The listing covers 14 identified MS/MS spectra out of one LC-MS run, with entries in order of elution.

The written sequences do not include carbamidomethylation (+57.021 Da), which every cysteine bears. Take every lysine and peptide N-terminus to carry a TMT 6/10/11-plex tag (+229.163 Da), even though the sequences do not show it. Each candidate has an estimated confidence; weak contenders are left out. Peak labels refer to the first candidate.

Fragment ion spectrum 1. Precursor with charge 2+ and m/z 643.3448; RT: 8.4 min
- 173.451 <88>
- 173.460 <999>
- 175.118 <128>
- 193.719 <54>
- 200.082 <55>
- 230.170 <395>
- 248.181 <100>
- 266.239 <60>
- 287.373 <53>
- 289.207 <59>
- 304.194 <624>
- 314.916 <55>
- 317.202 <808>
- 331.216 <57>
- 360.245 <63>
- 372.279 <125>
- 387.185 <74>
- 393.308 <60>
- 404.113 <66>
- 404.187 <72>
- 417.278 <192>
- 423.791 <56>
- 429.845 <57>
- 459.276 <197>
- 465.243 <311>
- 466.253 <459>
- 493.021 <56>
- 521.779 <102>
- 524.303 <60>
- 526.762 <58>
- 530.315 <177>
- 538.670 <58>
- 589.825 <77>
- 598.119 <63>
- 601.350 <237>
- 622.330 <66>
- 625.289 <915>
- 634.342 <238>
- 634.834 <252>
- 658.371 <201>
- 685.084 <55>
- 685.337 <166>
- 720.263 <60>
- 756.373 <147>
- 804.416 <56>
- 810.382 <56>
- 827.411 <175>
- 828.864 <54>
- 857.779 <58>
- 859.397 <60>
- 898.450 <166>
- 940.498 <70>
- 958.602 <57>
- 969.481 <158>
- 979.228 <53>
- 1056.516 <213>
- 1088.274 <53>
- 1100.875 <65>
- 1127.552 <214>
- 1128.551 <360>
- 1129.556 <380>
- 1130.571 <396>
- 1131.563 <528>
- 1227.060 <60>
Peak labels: {"175.12": "y1", "230.17": "whole tag", "289.21": "a1", "317.20": "b1", "360.25": "a2", "459.28": "b3", "530.32": "b4", "601.35": "b5", "634.34": "p-H2O++", "634.83": "p-NH3++", "658.37": "b6", "685.34": "y8", "756.37": "y9", "810.38": "y10-NH3", "827.41": "y10", "898.45": "y11", "940.50": "b9", "969.48": "y12"}
Best hit: SAAAAGPGQGGGR, probability 99%
Theoretical neutral mass: 1284.6738 Da; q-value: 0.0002; Protein's organism: Homo sapiens

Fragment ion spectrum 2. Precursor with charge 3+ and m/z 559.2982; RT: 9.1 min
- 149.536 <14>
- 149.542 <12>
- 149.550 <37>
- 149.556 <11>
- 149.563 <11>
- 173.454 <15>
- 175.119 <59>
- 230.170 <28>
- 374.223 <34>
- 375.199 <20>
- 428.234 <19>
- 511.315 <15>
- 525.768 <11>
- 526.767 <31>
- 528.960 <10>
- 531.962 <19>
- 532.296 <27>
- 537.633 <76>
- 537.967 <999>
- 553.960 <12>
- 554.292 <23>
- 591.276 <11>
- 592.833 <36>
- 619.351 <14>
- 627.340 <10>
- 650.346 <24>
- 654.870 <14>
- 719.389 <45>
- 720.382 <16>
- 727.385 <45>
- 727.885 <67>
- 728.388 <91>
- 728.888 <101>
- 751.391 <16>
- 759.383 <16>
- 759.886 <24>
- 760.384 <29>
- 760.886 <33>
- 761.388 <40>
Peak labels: {"175.12": "y1", "230.17": "whole tag", "375.20": "y3", "428.23": "b2-CH4SO", "537.97": "p-CH4SO+++", "591.28": "y5", "592.83": "y8++", "650.35": "y9++", "751.39": "b9++"}
Best hit: M[Oxidation]DKVHSEAER, probability 90%
Theoretical neutral mass: 1674.8765 Da; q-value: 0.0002; Protein's organism: Homo sapiens

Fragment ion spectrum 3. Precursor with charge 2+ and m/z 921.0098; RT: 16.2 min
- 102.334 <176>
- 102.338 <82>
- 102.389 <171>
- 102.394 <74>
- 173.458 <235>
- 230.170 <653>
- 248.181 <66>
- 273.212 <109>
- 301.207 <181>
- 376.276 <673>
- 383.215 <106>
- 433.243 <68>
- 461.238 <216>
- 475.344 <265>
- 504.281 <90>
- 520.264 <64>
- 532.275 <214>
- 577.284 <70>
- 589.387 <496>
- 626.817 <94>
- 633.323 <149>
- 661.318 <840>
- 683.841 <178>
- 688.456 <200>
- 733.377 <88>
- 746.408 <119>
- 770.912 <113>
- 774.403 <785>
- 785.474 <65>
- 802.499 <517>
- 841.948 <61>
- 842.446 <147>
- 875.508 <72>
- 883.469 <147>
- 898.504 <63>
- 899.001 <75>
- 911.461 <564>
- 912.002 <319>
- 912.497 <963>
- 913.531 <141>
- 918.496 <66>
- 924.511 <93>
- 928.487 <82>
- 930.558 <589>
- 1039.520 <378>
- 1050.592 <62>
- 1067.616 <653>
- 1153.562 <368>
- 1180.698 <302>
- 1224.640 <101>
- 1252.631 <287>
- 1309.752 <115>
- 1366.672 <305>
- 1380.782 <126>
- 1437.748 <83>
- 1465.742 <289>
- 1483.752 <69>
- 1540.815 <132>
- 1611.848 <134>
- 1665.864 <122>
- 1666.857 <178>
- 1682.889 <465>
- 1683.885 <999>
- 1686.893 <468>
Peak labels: {"230.17": "whole tag", "273.21": "a1", "301.21": "b1", "376.28": "y1", "433.24": "a2", "461.24": "b2", "475.34": "y2", "504.28": "a3", "520.26": "b7++", "532.28": "b3", "577.28": "b8++", "589.39": "y3", "626.82": "b9++", "633.32": "a4", "661.32": "b4", "683.84": "b10++", "688.46": "y4", "733.38": "b11++", "746.41": "a5", "770.91": "y11++", "774.40": "b5", "785.47": "y5-NH3", "802.50": "y5", "883.47": "a6", "911.46": "b6", "912.00": "p-H2O++", "912.50": "p-NH3++", "913.53": "y6-NH3", "930.56": "y6", "1039.52": "b7", "1050.59": "y7-NH3", "1067.62": "y7", "1153.56": "b8", "1180.70": "y8", "1224.64": "a9", "1252.63": "b9", "1309.75": "y9", "1366.67": "b10", "1380.78": "y10", "1437.75": "a11", "1465.74": "b11", "1540.82": "y11"}
Best hit: ACAELHQNVNVK, probability 99%
Theoretical neutral mass: 1840.0031 Da; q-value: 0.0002; Protein's organism: Homo sapiens

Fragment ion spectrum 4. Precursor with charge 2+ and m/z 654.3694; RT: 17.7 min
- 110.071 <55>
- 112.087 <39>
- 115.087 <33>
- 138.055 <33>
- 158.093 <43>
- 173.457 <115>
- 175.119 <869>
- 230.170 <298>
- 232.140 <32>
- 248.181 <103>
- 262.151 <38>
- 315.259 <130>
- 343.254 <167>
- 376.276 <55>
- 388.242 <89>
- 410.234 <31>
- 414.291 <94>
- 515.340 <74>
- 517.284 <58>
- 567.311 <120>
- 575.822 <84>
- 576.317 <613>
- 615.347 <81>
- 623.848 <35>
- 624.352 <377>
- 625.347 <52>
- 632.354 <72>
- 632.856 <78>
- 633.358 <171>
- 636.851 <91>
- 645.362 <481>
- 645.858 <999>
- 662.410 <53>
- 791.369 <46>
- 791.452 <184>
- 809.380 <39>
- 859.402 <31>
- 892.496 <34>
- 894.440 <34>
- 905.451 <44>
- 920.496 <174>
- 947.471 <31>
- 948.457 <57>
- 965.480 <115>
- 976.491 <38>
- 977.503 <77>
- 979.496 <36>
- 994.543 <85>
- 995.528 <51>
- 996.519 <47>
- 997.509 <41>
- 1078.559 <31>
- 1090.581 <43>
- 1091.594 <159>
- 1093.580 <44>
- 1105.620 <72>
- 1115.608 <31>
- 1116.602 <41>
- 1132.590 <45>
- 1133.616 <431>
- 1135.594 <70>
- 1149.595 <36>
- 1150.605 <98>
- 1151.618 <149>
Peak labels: {"112.09": "Imm-R-NH3", "158.09": "y1-NH3", "175.12": "y1", "230.17": "whole tag", "315.26": "a1", "343.25": "b1", "388.24": "y3", "414.29": "b2", "515.34": "b3", "517.28": "y4", "567.31": "b8++", "645.36": "p-H2O++", "645.86": "p-NH3++", "662.41": "b4", "791.45": "b5", "892.50": "a6", "894.44": "y7", "920.50": "b6", "947.47": "y8-H2O", "948.46": "y8-NH3", "965.48": "y8", "1105.62": "a8", "1115.61": "b8-H2O", "1116.60": "b8-H2O iso1", "1133.62": "b8"}
Best hit: IATFEEGRR, probability 99%
Theoretical neutral mass: 1306.7196 Da; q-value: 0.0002; Protein's organism: Homo sapiens

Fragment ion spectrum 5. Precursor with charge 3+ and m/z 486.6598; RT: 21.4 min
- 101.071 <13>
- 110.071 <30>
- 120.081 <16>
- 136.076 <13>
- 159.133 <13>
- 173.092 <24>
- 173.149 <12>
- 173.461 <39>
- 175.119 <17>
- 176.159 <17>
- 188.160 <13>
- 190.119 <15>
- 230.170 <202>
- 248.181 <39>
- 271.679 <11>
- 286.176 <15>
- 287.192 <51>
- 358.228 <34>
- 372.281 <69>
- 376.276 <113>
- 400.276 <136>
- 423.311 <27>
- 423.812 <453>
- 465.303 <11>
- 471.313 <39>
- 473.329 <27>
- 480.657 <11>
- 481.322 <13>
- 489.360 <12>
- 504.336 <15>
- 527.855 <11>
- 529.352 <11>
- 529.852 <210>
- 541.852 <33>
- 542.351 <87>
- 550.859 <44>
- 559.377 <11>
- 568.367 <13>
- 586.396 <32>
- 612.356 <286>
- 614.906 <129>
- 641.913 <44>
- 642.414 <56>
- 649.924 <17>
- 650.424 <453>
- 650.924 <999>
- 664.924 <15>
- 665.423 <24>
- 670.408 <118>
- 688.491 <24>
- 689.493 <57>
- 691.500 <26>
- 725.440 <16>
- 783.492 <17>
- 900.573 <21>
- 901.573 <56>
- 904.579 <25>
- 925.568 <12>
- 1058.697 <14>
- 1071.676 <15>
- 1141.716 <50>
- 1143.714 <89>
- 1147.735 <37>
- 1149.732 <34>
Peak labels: {"230.17": "whole tag", "287.19": "b1", "372.28": "a2", "376.28": "y1", "400.28": "b2", "423.81": "y3++", "480.66": "p-H2O+++", "481.32": "y4++", "529.85": "y5++", "541.85": "b6++", "586.40": "y6++", "612.36": "b4", "725.44": "b5", "1058.70": "y5"}
Best hit: GLPDLKK, probability 99%
Theoretical neutral mass: 1456.9586 Da; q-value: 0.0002; Protein's organism: Homo sapiens

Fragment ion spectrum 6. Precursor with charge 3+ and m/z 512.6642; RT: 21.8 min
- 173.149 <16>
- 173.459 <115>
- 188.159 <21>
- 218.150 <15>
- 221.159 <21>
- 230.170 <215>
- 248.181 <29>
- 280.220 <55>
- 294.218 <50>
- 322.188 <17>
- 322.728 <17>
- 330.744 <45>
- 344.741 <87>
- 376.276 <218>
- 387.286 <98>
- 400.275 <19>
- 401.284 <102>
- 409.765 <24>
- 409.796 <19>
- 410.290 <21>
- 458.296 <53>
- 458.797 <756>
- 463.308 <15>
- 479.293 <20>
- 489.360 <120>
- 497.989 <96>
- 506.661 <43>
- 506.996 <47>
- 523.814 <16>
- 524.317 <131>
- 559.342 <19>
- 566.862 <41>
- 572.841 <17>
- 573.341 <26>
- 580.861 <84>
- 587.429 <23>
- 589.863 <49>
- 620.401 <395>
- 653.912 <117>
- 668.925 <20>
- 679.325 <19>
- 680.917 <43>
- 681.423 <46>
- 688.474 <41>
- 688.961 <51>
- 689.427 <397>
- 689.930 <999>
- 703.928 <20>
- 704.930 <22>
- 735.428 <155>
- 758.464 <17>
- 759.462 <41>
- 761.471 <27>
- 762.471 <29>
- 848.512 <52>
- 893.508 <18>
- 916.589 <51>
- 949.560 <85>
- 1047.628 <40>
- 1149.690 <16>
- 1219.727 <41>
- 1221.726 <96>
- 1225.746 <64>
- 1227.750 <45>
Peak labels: {"230.17": "whole tag", "294.22": "b1++", "344.74": "b2++", "376.28": "y1", "401.28": "b3++", "458.80": "b4++", "489.36": "y2", "506.66": "p-H2O+++", "507.00": "p-H2O+++ iso1", "524.32": "b5++", "580.86": "b6++", "587.43": "b1", "620.40": "y3", "688.47": "b2", "735.43": "y4", "848.51": "y5", "916.59": "b4", "949.56": "y6", "1047.63": "b5"}
Best hit: KTLDMIK, probability 99%
Theoretical neutral mass: 1534.9725 Da; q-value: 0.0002

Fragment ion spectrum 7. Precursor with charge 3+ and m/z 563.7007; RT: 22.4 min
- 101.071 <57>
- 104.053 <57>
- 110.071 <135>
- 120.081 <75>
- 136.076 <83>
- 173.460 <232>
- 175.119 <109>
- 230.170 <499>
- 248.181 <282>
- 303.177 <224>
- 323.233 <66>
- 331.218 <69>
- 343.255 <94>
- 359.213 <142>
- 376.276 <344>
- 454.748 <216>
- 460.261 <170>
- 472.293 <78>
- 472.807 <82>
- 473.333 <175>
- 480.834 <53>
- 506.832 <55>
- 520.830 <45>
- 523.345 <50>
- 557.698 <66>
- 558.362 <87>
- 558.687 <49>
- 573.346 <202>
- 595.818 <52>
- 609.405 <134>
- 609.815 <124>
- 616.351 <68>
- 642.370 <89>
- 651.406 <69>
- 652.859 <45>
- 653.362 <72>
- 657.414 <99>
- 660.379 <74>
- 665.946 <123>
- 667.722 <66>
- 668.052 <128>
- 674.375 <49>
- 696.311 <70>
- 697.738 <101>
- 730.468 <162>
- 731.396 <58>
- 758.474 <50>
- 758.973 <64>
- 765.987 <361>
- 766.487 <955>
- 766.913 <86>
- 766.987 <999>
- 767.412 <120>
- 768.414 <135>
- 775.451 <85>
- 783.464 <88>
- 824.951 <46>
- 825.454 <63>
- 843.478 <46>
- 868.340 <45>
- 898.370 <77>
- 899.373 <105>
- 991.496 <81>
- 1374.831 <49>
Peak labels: {"230.17": "whole tag", "331.22": "a1", "359.21": "b1", "376.28": "y1", "472.29": "b2", "480.83": "y4++", "557.70": "p-H2O+++", "609.41": "y7++", "616.35": "b4", "657.41": "b8++", "665.95": "y8++", "843.48": "b6"}
Best hit: EIGSINLKK, probability 90%
Theoretical neutral mass: 1688.0805 Da; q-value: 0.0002; Protein's organism: Homo sapiens
Probably mixed in: TELSQSDMFDQR (3+, m/z 562.60): y1 175.12, y2 303.18, b2 460.26, b3 573.35, b4 660.38, y5 696.31, y7 898.37

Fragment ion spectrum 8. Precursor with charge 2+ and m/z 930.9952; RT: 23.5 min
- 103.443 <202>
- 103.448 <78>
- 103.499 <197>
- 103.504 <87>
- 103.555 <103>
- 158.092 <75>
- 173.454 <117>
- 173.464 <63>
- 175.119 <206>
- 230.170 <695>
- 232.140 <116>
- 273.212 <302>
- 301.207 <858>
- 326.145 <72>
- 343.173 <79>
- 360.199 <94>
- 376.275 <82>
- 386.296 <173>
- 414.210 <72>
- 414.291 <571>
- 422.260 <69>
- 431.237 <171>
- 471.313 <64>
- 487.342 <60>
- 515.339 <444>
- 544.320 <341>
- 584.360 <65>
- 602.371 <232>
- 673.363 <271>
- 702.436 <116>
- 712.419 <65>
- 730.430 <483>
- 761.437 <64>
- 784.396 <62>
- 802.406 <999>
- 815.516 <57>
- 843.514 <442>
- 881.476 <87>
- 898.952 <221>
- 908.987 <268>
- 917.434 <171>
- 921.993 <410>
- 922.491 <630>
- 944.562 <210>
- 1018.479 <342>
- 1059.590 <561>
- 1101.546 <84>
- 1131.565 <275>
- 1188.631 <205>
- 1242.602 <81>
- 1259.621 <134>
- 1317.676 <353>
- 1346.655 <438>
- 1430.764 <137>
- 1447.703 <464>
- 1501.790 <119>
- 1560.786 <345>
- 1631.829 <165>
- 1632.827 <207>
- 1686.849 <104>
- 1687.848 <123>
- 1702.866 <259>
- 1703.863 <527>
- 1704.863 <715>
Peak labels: {"158.09": "y1-NH3", "175.12": "y1", "230.17": "whole tag", "232.14": "y2", "273.21": "a1", "301.21": "b1", "343.17": "y3-NH3", "360.20": "y3", "386.30": "a2", "414.21": "y4-NH3", "414.29": "b2", "431.24": "y4", "487.34": "a3", "515.34": "b3", "544.32": "y5", "584.36": "b4-H2O", "602.37": "b4", "673.36": "y6", "702.44": "a5", "712.42": "b5-H2O", "730.43": "b5", "784.40": "y7-H2O", "802.41": "y7", "815.52": "a6", "843.51": "b6", "917.43": "y8", "921.99": "p-H2O++", "922.49": "p-NH3++", "944.56": "b7", "1018.48": "y9", "1059.59": "b8", "1131.57": "y10", "1188.63": "b9", "1242.60": "y11-NH3", "1259.62": "y11", "1317.68": "b10", "1346.66": "y12", "1430.76": "b11", "1447.70": "y13", "1501.79": "b12", "1560.79": "y14"}
Best hit: ALTSQLTDEELAQGR, probability 99%
Theoretical neutral mass: 1859.9792 Da; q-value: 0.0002; Protein's organism: Homo sapiens

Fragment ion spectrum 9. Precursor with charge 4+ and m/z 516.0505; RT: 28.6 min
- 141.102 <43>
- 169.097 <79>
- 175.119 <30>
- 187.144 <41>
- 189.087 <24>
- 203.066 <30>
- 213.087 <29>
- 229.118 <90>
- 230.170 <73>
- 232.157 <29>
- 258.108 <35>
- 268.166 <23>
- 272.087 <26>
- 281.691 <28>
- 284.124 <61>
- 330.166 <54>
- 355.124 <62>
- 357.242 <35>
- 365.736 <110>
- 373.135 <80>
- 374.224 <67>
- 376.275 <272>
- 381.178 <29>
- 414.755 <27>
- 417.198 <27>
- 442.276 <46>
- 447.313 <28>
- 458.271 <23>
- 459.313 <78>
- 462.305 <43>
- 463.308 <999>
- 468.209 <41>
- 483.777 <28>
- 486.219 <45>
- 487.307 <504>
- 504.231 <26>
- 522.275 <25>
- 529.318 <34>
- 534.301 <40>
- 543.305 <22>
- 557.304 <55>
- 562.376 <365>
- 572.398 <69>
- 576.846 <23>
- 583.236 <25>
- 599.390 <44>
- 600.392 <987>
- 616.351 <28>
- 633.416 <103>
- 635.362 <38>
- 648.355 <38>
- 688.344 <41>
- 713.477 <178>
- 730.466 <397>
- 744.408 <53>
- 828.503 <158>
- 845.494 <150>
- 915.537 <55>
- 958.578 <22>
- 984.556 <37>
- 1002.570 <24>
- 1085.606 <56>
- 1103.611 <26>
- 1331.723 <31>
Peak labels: {"141.10": "PA-CO internal", "169.10": "PA internal", "189.09": "ST internal", "203.07": "DS internal", "213.09": "DP internal", "229.12": "ID internal", "230.17": "whole tag", "232.16": "y2++", "268.17": "PAV internal", "281.69": "y3++", "284.12": "DPA internal", "330.17": "TID internal", "365.74": "y5++", "374.22": "b2", "376.28": "y1", "417.20": "STID internal", "459.31": "a3", "463.31": "y2", "487.31": "b3", "562.38": "y3", "572.40": "a4", "600.39": "b4", "633.42": "y4", "713.48": "b5", "730.47": "y5", "828.50": "b6", "845.49": "y6", "915.54": "b7", "958.58": "y7", "984.56": "b8-H2O", "1002.57": "b8", "1085.61": "b9-H2O", "1103.61": "b9", "1331.72": "b11"}
Best hit: GSLLIDSSTIDPAVSK, probability 99%
Theoretical neutral mass: 2060.1771 Da; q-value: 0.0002; Protein's organism: Homo sapiens

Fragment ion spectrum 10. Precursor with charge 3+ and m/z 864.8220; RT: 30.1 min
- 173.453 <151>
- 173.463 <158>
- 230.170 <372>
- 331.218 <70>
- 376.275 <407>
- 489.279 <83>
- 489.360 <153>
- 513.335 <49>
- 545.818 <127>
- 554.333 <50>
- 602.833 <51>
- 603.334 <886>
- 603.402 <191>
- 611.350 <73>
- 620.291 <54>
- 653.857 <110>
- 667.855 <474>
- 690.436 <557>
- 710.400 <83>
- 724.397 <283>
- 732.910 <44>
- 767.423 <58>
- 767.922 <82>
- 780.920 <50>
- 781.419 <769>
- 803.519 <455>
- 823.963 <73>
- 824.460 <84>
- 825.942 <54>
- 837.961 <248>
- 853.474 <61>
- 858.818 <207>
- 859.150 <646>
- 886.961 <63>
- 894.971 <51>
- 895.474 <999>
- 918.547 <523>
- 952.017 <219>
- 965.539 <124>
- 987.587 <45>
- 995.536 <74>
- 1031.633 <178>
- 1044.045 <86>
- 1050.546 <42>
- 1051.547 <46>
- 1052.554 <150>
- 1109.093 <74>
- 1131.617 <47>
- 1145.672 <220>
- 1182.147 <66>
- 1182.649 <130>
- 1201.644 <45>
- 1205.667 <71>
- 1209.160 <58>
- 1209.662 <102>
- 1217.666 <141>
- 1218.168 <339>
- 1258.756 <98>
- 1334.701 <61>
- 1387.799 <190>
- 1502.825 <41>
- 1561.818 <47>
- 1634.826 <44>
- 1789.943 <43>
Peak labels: {"230.17": "whole tag", "331.22": "b1", "376.28": "y1", "489.28": "b4++", "489.36": "y2", "545.82": "b5++", "603.33": "b6++", "603.40": "y3", "620.29": "b3", "667.86": "b7++", "690.44": "y4", "724.40": "b8++", "781.42": "b9++", "803.52": "y5", "837.96": "b10++", "858.82": "p-H2O+++", "859.15": "p-NH3+++", "886.96": "b11-NH3++", "895.47": "b11++", "918.55": "y6", "952.02": "b12++", "995.54": "b13++", "1031.63": "y7", "1044.05": "b14-NH3++", "1052.55": "b14++", "1109.09": "b15++", "1131.62": "y15++", "1145.67": "y8", "1205.67": "b6", "1258.76": "y9", "1334.70": "b7", "1387.80": "y10", "1502.83": "y11", "1561.82": "b9", "1789.94": "b11"}
Best hit: TCEKLDELNIDISNIK, probability 99%
Theoretical neutral mass: 2591.4449 Da; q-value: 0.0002; Protein's organism: Homo sapiens

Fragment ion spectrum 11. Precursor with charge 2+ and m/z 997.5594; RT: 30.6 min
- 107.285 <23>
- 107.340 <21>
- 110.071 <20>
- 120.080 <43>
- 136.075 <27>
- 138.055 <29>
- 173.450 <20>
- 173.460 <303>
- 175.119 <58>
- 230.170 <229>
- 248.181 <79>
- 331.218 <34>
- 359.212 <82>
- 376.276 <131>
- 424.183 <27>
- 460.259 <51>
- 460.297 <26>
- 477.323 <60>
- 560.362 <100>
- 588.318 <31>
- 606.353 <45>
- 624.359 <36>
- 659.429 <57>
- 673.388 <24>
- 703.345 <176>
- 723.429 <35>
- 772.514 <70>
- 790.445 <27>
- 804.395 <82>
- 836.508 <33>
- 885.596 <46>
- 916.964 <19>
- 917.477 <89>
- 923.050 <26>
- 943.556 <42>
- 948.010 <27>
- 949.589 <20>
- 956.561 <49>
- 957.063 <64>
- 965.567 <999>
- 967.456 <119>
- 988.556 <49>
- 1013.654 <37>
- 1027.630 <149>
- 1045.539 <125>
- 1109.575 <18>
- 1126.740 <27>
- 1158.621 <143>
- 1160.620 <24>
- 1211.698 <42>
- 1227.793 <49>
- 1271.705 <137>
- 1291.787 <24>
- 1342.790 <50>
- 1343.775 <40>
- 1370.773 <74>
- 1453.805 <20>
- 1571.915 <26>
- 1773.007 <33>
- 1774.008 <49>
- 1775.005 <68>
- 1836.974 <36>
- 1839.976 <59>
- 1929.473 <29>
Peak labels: {"230.17": "whole tag", "331.22": "a1", "359.21": "b1", "376.28": "y1", "460.26": "b2", "460.30": "y2-NH3", "477.32": "y2", "560.36": "y3-CH4SO", "588.32": "b3", "606.35": "y3-H2O", "624.36": "y3", "659.43": "y4-CH4SO", "703.35": "b4", "723.43": "y4", "772.51": "y5-CH4SO", "804.40": "b5", "836.51": "y5", "885.60": "y6-CH4SO", "917.48": "b6", "949.59": "y6", "965.57": "p-CH4SO++", "988.56": "p-H2O++", "1013.65": "y7-CH4SO", "1045.54": "b7", "1126.74": "y8-CH4SO", "1158.62": "b8", "1227.79": "y9-CH4SO", "1271.71": "b9", "1291.79": "y9", "1370.77": "b10", "1453.81": "b11-CH4SO", "1571.92": "y12-CH4SO"}
Best hit: ETQDTLQLLVM[Oxidation]TK, probability 90%
Theoretical neutral mass: 1993.1171 Da; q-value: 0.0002; Protein's organism: Homo sapiens

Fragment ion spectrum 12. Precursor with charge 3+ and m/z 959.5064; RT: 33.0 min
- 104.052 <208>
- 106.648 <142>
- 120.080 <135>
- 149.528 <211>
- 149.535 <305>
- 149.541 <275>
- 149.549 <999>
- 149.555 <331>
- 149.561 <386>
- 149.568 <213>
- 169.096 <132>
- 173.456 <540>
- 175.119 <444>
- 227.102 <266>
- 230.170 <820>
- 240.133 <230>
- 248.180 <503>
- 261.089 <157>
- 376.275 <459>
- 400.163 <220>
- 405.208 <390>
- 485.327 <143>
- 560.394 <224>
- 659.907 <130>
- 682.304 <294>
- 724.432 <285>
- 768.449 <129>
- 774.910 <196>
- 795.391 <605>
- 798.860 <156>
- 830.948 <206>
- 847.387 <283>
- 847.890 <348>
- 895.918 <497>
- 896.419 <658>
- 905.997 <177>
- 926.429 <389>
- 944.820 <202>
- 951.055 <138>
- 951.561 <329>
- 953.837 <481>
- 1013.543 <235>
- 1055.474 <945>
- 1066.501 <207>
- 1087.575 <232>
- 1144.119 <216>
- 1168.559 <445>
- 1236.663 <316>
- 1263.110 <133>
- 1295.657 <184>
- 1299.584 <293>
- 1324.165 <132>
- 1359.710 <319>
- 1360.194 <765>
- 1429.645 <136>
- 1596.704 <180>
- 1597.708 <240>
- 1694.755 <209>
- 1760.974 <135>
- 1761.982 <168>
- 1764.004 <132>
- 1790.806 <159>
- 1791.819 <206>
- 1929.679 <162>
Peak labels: {"120.08": "Imm-F", "175.12": "y1", "230.17": "whole tag", "405.21": "y3", "659.91": "b8++", "724.43": "b9++", "906.00": "b12++", "953.84": "p-NH3+++", "1013.54": "b14++", "1066.50": "y9", "1236.66": "b18++", "1295.66": "y20++", "1429.65": "y12"}
Best hit: GPTLTVYKESFESQFLADTER, probability 90%
Theoretical neutral mass: 2875.5009 Da; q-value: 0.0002; Protein's organism: Homo sapiens

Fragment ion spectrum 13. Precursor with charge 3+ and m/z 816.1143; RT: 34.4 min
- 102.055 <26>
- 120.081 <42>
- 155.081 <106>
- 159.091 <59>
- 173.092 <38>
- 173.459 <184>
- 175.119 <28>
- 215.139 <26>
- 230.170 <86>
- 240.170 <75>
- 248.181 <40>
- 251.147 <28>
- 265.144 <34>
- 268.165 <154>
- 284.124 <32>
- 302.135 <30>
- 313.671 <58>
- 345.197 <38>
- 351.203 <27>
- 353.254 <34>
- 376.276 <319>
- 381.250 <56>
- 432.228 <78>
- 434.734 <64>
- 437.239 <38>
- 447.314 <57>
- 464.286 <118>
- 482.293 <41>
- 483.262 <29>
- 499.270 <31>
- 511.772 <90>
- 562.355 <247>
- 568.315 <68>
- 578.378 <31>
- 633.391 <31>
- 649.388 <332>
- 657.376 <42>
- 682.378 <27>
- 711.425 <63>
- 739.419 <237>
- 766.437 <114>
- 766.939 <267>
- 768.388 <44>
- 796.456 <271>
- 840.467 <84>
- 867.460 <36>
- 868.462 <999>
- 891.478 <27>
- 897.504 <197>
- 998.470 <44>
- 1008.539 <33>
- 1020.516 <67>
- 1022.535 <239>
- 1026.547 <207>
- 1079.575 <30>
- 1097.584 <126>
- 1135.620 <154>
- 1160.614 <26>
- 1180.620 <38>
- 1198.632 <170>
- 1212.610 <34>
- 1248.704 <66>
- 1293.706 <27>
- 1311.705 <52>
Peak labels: {"102.06": "Imm-E", "120.08": "Imm-F", "155.08": "PG internal", "159.09": "Imm-W", "173.09": "TA internal", "215.14": "LT internal", "230.17": "whole tag", "268.17": "PGL internal", "284.12": "EPG internal", "302.14": "TAE internal", "345.20": "b1", "376.28": "y1", "381.25": "PGLL internal", "432.23": "b2", "437.24": "PPIE internal", "562.36": "y2", "649.39": "y3", "711.43": "a5", "739.42": "b5", "796.46": "y4", "840.47": "a6", "868.46": "b6", "897.50": "y5", "1008.54": "y6-H2O", "1022.54": "b8", "1026.55": "y6", "1079.58": "y7-H2O", "1097.58": "y7", "1135.62": "b9", "1180.62": "y8-H2O", "1198.63": "y8", "1248.70": "b10", "1293.71": "y9-H2O", "1311.71": "y9"}
Best hit: DSPPIEPGLLTAETFSWK, probability 99%
Theoretical neutral mass: 2445.3197 Da; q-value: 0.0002; Protein's organism: Homo sapiens

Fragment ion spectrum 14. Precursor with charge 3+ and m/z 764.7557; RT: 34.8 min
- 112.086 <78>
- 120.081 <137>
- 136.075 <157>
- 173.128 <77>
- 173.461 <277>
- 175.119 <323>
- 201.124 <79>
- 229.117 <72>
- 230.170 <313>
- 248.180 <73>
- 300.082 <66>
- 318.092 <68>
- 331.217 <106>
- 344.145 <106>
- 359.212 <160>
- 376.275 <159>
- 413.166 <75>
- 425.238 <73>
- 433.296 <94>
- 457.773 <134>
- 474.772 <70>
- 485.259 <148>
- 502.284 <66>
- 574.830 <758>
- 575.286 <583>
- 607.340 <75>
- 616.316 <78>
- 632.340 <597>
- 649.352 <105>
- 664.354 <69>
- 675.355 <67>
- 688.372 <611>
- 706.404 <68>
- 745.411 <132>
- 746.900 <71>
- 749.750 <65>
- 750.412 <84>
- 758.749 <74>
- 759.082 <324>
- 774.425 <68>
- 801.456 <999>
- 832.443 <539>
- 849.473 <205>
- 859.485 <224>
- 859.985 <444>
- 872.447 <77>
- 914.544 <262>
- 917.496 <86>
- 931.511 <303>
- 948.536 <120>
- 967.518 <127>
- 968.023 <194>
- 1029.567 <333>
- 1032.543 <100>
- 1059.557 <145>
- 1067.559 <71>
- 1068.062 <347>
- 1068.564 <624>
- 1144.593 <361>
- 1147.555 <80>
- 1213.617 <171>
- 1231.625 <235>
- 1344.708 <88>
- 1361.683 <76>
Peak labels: {"112.09": "Imm-R-NH3", "120.08": "Imm-F", "173.13": "SL-CO internal", "175.12": "y1", "201.12": "SL internal", "229.12": "DL internal", "230.17": "whole tag", "300.08": "DDS-H2O internal", "318.09": "DDS internal", "331.22": "y2", "344.15": "LDD internal", "359.21": "b1", "425.24": "y7++", "474.77": "y8++", "485.26": "y4-NH3", "502.28": "y4", "574.83": "y10++", "575.29": "b3", "632.34": "y11++", "649.35": "y5", "688.37": "b4", "745.41": "y6-NH3", "758.75": "p-H2O+++", "759.08": "p-NH3+++", "801.46": "b5", "832.44": "y7-NH3", "849.47": "y7", "859.49": "y15++", "859.99": "y15++ iso1", "914.54": "b6", "931.51": "y8-NH3", "948.54": "y8", "967.52": "y17++", "968.02": "y17++ iso1", "1029.57": "b7", "1059.56": "b17++", "1144.59": "b8", "1213.62": "b9-H2O", "1231.63": "b9", "1344.71": "b10", "1361.68": "y12-NH3"}
Best hit: ETDLLLDDSLVSIFGNRR, probability 90%
Theoretical neutral mass: 2291.2324 Da; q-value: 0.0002; Protein's organism: Homo sapiens

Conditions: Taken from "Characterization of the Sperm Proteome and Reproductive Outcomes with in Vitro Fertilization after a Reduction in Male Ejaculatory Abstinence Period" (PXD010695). Organism: Homo sapiens. The sample: material: sperm from semen; clinical group: normal. Proteolysis: trypsin. Run on Orbitrap Fusion, fragmented with HCD.